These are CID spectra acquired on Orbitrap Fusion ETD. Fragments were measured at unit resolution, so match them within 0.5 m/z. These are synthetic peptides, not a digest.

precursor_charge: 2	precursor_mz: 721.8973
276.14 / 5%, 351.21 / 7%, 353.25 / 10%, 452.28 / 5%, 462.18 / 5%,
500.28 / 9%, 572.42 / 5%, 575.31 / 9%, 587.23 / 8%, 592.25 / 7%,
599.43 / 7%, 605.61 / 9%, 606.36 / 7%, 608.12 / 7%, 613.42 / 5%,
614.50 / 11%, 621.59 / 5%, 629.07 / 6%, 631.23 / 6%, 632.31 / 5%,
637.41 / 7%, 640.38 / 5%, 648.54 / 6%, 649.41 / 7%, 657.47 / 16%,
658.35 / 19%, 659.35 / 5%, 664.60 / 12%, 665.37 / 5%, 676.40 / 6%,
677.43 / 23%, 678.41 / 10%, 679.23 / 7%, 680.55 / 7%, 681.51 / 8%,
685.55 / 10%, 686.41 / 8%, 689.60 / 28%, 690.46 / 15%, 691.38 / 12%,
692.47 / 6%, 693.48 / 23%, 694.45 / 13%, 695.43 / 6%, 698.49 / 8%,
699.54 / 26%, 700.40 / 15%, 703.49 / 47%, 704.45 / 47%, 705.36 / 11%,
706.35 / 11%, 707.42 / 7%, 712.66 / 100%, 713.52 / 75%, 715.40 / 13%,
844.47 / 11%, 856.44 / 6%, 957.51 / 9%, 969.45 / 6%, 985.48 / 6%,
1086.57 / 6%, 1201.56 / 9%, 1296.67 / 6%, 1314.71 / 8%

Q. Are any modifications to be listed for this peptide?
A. Nope.

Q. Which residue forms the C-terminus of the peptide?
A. K = lysine.

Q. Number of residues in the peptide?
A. Number of residues: 13.

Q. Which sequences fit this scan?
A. KLDELEGALQQAK
How sure: 0.99

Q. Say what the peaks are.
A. {"587.23": "y5", "658.35": "y6", "715.40": "y7", "844.47": "y8", "957.51": "y9", "1086.57": "y10", "1201.56": "y11", "1314.71": "y12", "599.43": "b5", "856.44": "b8", "969.45": "b9", "712.66": "p-H2O++", "659.35": "y6 M+1"}

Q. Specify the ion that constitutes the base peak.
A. What appears at m/z 712.66 is p-H2O++, namely the whole peptide after loss of water.

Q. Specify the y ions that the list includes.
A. y5, y6, y7, y8, y9, y10, y11 and y12.

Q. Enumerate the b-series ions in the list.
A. b5, b8 and b9.